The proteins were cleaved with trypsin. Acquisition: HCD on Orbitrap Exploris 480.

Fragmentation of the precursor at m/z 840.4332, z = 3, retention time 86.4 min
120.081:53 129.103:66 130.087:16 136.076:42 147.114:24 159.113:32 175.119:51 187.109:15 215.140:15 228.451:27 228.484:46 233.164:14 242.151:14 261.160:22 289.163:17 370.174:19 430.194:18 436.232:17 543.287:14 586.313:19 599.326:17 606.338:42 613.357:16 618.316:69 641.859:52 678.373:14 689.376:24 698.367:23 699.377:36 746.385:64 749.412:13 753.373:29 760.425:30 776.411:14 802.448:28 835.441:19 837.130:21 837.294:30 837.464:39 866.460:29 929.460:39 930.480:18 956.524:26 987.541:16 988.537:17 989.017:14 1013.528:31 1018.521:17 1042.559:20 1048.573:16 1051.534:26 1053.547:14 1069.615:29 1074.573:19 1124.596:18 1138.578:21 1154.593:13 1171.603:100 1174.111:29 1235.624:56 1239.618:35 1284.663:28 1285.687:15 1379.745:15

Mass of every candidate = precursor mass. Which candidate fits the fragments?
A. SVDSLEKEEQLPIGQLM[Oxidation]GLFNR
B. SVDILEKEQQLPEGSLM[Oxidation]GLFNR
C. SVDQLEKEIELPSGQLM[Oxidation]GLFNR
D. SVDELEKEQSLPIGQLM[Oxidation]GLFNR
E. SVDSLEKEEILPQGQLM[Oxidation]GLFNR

Candidate C. For the b and y ions, the match counts are 8 for A, 8 for B, 15 for C, 8 for D and 8 for E.

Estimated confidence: 99%
Fragment annotation:
| m/z | ion |
|---|---|
| 618.316 | y11++ |
| 1235.624 | y11 |
| 120.081 | F immonium |
| 175.119 | y1 |
| 606.338 | y5 |
| 929.460 | b8 |
| 159.113 | a2 |
| 753.373 | y6 |
| 866.460 | y7 |
| 1284.663 | b11 |
| 1051.534 | y9 |
| 689.376 | y6-CH4SO |
| 1138.578 | y10 |
| 370.174 | int(PSGQ) |
| 1074.573 | y10-CH4SO |
| 586.313 | y11-CH4SO++ |
| 430.194 | b4 |
| 436.232 | y3 |
| 289.163 | y2 |
| 988.537 | y9-CH4SO iso1 |
| 987.541 | y9-CH4SO |
| 187.109 | b2 |
| 989.017 | y17++ |